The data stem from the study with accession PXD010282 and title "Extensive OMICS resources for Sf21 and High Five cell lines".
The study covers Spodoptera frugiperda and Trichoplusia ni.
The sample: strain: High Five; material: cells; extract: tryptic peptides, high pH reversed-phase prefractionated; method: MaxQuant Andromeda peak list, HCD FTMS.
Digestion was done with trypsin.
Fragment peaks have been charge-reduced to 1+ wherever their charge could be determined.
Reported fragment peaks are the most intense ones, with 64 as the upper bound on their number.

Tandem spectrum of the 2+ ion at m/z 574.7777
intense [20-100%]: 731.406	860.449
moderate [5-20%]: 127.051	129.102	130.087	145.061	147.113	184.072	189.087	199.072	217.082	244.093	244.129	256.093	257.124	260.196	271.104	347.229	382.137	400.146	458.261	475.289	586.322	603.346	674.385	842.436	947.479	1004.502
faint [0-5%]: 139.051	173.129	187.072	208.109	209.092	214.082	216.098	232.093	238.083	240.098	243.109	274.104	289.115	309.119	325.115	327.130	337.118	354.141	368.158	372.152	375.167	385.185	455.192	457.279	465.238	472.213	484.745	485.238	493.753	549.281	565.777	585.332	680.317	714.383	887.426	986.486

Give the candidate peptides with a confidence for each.
1. GSGSEGAQQSLK | probable, 90%

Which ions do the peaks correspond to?
127.051 (b2-H2O) | 129.102 (y1-H2O) | 130.087 (y1-NH3) | 145.061 (b2) | 147.113 (y1) | 184.072 (b3-H2O) | 187.072 (int. EG) | 189.087 (int. SE-CO) | 199.072 (int. SE-H2O) | 214.082 (int. SGS-H2O) | 216.098 (int. QS) | 217.082 (int. SE) | 232.093 (int. SGS) | 256.093 (int. GSE-H2O) | 257.124 (int. QQ) | 260.196 (y2) | 271.104 (b4-H2O) | 274.104 (int. GSE) | 289.115 (b4) | 347.229 (y3) | 385.185 (int. GAQQ) | 400.146 (b5-H2O) | 457.279 (y4-H2O) | 458.261 (y4-NH3) | 465.238 (y9-H2O++) | 475.289 (y4) | 493.753 (y10-H2O++) | 565.777 (prec-H2O++) | 585.332 (y5-H2O) | 586.322 (y5-NH3) | 603.346 (y5) | 674.385 (y6) | 714.383 (y7-NH3) | 731.406 (y7) | 842.436 (y8-H2O) | 860.449 (y8) | 947.479 (y9) | 986.486 (y10-H2O) | 1004.502 (y10)

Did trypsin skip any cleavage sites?
There are none.